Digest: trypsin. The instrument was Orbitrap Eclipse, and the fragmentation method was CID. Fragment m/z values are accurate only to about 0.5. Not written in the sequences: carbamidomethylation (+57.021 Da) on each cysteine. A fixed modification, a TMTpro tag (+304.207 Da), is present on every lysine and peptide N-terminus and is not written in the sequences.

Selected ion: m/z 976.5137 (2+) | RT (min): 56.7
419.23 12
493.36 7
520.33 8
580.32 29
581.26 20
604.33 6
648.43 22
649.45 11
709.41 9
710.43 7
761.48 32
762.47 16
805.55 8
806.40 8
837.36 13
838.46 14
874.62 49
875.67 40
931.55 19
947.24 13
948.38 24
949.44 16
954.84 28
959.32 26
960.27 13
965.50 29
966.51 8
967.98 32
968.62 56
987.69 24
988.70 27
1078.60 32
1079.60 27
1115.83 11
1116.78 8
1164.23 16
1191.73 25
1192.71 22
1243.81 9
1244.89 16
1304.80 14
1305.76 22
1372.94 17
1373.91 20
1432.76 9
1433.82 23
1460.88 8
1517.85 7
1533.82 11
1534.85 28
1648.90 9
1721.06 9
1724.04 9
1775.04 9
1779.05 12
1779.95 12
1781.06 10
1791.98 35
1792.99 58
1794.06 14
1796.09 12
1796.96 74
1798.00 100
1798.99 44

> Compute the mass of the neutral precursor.
1951.013 Da, where the mass equals 2 times (m/z − 1.00728).

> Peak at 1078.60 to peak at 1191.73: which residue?
The difference is 113.13, which corresponds to leucine or isoleucine (L/I), residue mass 113.08.

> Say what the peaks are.
493.36 y4
580.32 y5 +S
709.41 y6 +E
837.36 y7 +Q
965.50 y8 +Q
1078.60 y9 +L
1191.73 y10 +L
1304.80 y11 +L
1432.76 y12 +Q
1533.82 y13 +T
520.33 b2 +NT
648.43 b3 +Q
761.48 b4 +L
874.62 b5 +L
987.69 b6 +L
1115.83 b7 +Q
1243.81 b8 +Q
1372.94 b9 +E
967.98 p-H2O²⁺
649.45 b3 isotope
762.47 b4 isotope
966.51 y8 isotope
1079.60 y9 isotope
1116.78 b7 isotope
1192.71 y10 isotope

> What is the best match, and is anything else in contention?
1. NTQLLLQQESGTCR (firm)

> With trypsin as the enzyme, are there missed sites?
No, none.